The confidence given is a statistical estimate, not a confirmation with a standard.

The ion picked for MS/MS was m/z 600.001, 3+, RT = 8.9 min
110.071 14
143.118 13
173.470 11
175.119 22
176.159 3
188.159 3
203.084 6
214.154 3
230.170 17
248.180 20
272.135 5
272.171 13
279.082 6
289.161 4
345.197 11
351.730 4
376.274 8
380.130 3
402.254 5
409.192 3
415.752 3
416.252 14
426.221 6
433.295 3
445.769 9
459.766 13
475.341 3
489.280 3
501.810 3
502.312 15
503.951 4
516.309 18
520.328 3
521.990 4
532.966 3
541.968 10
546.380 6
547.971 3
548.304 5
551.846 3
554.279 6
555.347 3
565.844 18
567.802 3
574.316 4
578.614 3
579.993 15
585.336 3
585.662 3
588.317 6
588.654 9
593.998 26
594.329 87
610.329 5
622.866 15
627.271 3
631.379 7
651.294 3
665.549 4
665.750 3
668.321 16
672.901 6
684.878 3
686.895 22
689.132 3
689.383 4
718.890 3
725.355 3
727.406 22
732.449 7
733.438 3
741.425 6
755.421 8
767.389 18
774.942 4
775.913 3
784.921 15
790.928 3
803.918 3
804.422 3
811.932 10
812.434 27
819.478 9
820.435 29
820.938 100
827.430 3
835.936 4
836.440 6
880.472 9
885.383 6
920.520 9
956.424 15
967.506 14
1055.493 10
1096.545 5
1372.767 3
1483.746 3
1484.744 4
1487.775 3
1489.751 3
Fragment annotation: 110.071 is immonium H, 175.119 is y1, 230.170 is whole tag, 272.135 is y2-NH3, 289.161 is y2, 345.197 is b1, 351.730 is b2²⁺, 409.192 is y3-NH3, 416.252 is b3²⁺, 426.221 is y3, 459.766 is b4²⁺, 516.309 is b5²⁺, 554.279 is y4, 565.844 is b6²⁺, 593.998 is p-H2O³⁺, 594.329 is p-NH3³⁺, 622.866 is b7²⁺, 651.294 is y5-NH3, 668.321 is y5, 686.895 is b8²⁺, 718.890 is y10-NH3²⁺, 727.406 is y10²⁺, 755.421 is b9²⁺, 767.389 is y6, 880.472 is y7, 967.506 is y8, 1096.545 is y9
Candidates:
  (tmt)-DK(tmt)ESIVNQHNR (prob. 0.99)
Share of listed intensity explained: 42% | Bonds covered: 10 of 10 | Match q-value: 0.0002 | Source protein: Sorting nexin MVP1 (CTHT_0072190, G0SFU7) | Residues: 655-665 | Organism: Chaetomium thermophilum | Precursor neutral mass: 1796.981 Da

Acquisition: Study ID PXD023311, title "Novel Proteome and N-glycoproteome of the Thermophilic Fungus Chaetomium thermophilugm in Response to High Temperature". The sample analysed here came from Thermochaetoides thermophila. Sample conditions: strain: CGMCC 3.17990; material: mycelium; medium: CCM medium; time: 3 days growth; temperature: 30, 50 and 55 °C mixed in one TMT set; fraction: 3. Protein cleavage by trypsin. Spectra were recorded on Q Exactive Plus using HCD fragmentation.